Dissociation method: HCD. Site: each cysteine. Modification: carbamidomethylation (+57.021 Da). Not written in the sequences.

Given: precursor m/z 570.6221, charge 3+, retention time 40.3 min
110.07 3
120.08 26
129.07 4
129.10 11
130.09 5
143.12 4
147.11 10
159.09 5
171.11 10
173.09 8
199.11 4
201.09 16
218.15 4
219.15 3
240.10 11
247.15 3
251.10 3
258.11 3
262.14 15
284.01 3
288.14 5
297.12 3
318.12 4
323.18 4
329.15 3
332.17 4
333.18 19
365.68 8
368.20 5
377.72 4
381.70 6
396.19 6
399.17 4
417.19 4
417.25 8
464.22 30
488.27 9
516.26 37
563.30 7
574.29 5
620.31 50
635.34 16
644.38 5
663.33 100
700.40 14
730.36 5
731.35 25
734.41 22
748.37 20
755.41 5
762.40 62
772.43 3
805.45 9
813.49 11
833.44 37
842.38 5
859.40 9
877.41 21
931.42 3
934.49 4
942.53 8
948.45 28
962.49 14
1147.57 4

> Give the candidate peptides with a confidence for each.
REMVFVAEQGVMADK
Posterior probability: 0.99
Competing matches: -

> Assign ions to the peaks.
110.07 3 none
120.08 26 immonium F
129.07 4 none
129.10 11 y1-H2O+
130.09 5 y1-NH3+
143.12 4 int(VA-CO)
147.11 10 y1+
159.09 5 none
171.11 10 int(VA)
173.09 8 int(AE-CO)
199.11 4 none
201.09 16 int(AE)
218.15 4 none
219.15 3 int(VF-CO)
240.10 11 int(EQ-H2O)
247.15 3 int(VF)
251.10 3 none
258.11 3 int(EQ)
262.14 15 y2+
284.01 3 none
288.14 5 int(GVM)
297.12 3 none
318.12 4 int(MAD)
323.18 4 none
329.15 3 int(AEQ)
332.17 4 b5++
333.18 19 y3+
365.68 8 y7-H2O++
368.20 5 none
377.72 4 none
381.70 6 b6++
396.19 6 none
399.17 4 none
417.19 4 none
417.25 8 int(VFVA)
464.22 30 y4+
488.27 9 a4+
516.26 37 b4+
563.30 7 y5+
574.29 5 b10++
620.31 50 y6+
635.34 16 a5+
644.38 5 none
663.33 100 b5+
700.40 14 none
730.36 5 y7-H2O+
731.35 25 y7-NH3+
734.41 22 a6+
748.37 20 y7+
755.41 5 none
762.40 62 b6+
772.43 3 none
805.45 9 a7+
813.49 11 none
833.44 37 b7+
842.38 5 none
859.40 9 y8-H2O+
877.41 21 y8+
931.42 3 y9-NH3+
934.49 4 a8+
942.53 8 none
948.45 28 y9+
962.49 14 b8+
1147.57 4 b10+

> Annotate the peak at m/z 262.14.
The peak at m/z 262.14 is assigned to y2+, which represents the last 2 residues (DK), charge 1+.

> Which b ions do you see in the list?
b4, b5, b6, b7, b8 and b10.

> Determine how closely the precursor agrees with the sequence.
Calculated m/z 570.6165 implies an error of +9.8 ppm.